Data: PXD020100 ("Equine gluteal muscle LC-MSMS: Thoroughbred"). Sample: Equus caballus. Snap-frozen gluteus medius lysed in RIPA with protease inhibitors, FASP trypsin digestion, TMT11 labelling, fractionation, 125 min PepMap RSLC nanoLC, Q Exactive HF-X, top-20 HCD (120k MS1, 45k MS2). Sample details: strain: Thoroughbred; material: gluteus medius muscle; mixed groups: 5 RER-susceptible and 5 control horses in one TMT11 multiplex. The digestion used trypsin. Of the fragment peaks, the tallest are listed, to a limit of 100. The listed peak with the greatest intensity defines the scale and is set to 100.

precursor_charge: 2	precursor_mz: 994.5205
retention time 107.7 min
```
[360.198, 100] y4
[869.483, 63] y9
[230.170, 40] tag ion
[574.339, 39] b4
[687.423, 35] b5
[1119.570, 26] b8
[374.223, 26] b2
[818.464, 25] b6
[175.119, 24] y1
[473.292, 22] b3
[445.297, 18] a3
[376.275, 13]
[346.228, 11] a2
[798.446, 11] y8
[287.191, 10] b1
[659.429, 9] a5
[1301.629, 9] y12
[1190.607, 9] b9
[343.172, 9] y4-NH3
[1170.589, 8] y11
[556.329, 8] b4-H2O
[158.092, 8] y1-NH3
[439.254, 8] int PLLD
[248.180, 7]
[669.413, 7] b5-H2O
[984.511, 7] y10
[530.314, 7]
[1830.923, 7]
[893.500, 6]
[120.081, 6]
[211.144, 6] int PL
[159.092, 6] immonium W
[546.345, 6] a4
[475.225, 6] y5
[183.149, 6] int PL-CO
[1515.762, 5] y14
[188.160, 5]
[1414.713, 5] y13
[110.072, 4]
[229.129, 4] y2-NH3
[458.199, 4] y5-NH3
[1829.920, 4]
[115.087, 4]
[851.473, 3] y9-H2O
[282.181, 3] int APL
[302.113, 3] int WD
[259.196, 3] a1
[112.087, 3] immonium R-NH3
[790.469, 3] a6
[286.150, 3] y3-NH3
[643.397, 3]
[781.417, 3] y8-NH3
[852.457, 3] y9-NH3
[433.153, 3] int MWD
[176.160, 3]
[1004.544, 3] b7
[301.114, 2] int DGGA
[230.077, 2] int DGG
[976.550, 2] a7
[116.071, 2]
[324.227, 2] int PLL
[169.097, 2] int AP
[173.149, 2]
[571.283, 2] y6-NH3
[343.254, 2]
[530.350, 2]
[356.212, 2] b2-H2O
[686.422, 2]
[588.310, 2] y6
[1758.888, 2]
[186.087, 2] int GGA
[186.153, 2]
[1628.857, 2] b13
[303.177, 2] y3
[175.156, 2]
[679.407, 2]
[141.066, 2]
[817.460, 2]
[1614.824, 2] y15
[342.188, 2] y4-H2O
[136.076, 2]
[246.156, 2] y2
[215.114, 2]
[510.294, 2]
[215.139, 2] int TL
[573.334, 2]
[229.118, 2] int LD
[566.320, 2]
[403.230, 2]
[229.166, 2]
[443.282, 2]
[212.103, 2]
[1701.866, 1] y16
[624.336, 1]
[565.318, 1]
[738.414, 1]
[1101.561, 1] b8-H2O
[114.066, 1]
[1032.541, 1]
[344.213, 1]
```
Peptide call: [+229.1629]-GSVTLMWDAPLLDGGAR [99%]
PTMs: a TMT 6/10/11-plex tag on the N-terminus; Precursor mass error: -6.8 ppm; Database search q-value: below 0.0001; Protein match: Titin (TTN, A0A5F5PKC5); Taxon: Equus caballus; Order not fixed by the main ion series: P10-L11